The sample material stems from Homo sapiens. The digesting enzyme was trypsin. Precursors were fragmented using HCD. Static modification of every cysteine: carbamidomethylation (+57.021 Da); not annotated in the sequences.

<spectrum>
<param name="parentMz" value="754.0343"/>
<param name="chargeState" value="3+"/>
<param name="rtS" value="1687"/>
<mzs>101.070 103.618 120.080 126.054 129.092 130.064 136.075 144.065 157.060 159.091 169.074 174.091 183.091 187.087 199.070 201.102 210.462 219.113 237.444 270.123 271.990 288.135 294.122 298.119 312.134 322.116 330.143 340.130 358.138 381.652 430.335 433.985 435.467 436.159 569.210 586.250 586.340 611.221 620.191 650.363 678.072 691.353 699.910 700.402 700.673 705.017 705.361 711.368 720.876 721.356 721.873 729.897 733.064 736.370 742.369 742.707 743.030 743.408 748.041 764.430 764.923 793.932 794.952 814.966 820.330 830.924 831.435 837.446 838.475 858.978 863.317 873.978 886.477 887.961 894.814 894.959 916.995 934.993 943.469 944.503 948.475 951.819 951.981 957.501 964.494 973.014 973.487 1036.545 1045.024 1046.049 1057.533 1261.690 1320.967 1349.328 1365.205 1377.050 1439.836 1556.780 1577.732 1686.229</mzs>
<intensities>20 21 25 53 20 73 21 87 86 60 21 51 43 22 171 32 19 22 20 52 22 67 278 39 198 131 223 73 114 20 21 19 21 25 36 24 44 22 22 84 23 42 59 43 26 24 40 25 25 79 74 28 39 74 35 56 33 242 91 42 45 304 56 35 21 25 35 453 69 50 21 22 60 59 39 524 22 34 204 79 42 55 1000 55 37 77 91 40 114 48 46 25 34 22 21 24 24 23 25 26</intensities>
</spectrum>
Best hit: (ac)-EWNDSTSVQNPTRLREASK (0.90)
Modifications: acetylation on the N-terminus | Elemental formula: C94H150N30O35 | Mass error: -3.1 ppm | Matched intensity: 47% | Cleavages seen: 7 of 18 | Source protein: Deoxynucleoside triphosphate triphosphohydrolase SAMHD1 (SAMHD1, Q9Y3Z3) | Organism: Homo sapiens
Matched peaks: Q immonium 101.07; a1+ 144.07; W immonium 159.09; a2+ 330.14; b2-H2O+ 340.13; b2+ 358.14; y11++ 650.36; y13++ 743.41; y14++ 793.93; y15++ 837.45; y16++ 894.96; y17-NH3++ 943.47; y17++ 951.98; y18++ 1045.02